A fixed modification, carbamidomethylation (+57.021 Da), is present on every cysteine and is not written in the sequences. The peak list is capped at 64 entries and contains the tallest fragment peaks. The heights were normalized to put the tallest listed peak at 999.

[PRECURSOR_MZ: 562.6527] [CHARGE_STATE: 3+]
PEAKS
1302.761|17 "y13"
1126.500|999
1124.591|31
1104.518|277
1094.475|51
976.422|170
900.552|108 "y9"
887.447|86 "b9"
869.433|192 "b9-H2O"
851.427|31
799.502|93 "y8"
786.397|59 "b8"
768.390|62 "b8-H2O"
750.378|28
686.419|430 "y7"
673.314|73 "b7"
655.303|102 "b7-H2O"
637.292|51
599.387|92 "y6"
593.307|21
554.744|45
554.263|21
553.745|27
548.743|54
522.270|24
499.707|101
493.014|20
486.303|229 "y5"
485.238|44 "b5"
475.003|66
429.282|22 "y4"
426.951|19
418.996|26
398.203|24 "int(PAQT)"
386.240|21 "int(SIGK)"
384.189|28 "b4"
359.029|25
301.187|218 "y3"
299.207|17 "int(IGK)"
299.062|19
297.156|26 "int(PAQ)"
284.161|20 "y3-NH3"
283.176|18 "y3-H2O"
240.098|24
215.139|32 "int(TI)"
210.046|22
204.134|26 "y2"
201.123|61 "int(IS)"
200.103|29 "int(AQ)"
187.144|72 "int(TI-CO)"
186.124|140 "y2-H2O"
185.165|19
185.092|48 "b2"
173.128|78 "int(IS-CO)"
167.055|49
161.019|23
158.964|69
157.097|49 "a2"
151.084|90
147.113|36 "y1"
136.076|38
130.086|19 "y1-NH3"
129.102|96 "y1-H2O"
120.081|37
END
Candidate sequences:
* SPAQTSTITISIGKPGK | very strong, 99%
Modified residues: none | Molecular formula: C73H128N20O25 | Mass error: +0.2 ppm | Share of listed intensity explained: 52% | Backbone bonds with an ion: 13 of 16 | Protein match: Uncharacterized protein (NVIE_016740, A0A060HS03) | Species: Nitrososphaera viennensis | Measured neutral mass: 1684.936 Da | Cleavage: one end was not made by the enzyme | Stretches of unproven order: S1-P2, A3-Q4, S6-T7

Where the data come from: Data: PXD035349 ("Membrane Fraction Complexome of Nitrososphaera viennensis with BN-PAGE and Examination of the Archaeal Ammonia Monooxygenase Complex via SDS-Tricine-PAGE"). Sample from Nitrososphaera viennensis EN76. Experimental condition: strain: EN76; material: membrane fraction; medium: freshwater medium with ammonium chloride and pyruvate; setting: continuous bioreactor culture; extract: n-dodecyl-beta-D-maltoside solubilised membrane proteins, gel bands. Peptides were produced with trypsin as the protease. Instrument for these spectra: Q Exactive HF. Peaks come from MaxQuant's processed lists, in which most multiply charged fragments are given as 1+.